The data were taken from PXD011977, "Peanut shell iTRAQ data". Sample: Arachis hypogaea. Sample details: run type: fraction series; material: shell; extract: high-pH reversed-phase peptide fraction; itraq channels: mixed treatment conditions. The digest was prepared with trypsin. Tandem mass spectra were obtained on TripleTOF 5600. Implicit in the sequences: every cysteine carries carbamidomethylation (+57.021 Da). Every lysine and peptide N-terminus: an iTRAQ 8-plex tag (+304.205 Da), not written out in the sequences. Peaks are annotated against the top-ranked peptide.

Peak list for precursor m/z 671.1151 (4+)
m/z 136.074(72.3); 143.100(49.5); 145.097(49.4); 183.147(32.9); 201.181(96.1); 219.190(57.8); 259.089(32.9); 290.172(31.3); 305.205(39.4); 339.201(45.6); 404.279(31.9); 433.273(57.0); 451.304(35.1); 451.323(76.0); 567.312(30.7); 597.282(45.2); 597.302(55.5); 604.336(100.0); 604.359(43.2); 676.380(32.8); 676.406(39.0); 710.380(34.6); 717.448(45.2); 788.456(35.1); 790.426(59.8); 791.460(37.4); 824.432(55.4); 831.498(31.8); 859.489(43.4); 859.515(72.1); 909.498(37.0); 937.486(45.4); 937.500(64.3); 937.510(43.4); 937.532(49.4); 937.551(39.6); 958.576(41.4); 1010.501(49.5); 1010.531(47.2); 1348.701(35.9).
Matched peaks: 597.30 (y_5), 710.38 (y_6 +I), 824.43 (y_8 +GG), 1010.50 (y_10 +GE), 1348.70 (y_13 +PIQ), 433.27 (b_1 +Q), 604.34 (b_3 +GN), 788.46 (b_5 +IA), 859.49 (b_6 +A), 958.58 (b_7 +V), 831.50 (a_6), 339.20 (PIQ internal), 136.07 (imm(Y))
Rank 1: QGNIAAVFVEPIQGEGGIYSATR 0.90
PTMs: only the fixed ones
Calculated monoisotopic mass: 2680.4127 Da
Explained intensity: 34%
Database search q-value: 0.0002